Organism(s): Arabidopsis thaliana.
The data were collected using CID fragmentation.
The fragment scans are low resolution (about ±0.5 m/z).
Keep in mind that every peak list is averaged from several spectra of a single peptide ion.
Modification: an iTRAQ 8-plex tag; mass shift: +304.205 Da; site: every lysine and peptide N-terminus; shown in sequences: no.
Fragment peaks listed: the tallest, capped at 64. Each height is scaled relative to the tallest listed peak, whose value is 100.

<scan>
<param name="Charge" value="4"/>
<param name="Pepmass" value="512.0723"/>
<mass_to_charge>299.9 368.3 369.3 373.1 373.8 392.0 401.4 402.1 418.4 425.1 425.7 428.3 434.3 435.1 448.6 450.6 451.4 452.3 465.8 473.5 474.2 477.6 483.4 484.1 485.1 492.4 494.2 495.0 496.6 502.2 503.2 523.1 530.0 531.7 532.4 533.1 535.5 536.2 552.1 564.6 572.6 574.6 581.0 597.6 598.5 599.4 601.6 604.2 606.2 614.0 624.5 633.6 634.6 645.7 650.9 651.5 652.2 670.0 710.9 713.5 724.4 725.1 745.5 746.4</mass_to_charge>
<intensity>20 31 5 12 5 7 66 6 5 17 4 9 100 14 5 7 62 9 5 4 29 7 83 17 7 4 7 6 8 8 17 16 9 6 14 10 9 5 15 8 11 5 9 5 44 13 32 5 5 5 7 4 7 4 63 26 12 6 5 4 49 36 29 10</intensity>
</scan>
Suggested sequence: KHLDVVFFK, 99%
Mods: only the fixed ones
Theoretical neutral mass: 2044.2601 Da
Bond coverage: 6 of 8
Species: Arabidopsis thaliana
Fragment ions:
* 451.4 = y1
* 598.5 = y2
* 299.9 = y2²⁺
* 745.5 = y3
* 530.0 = y6²⁺
* 552.1 = b4²⁺
* 368.3 = b4³⁺
* 601.6 = b5²⁺
* 401.4 = b5³⁺
* 650.9 = b6²⁺
* 724.4 = b7²⁺
* 483.4 = b7³⁺
* 434.3 = b6³⁺ or y1-NH3
* 452.3 = y1 13C
* 599.4 = y2 13C
* 746.4 = y3 13C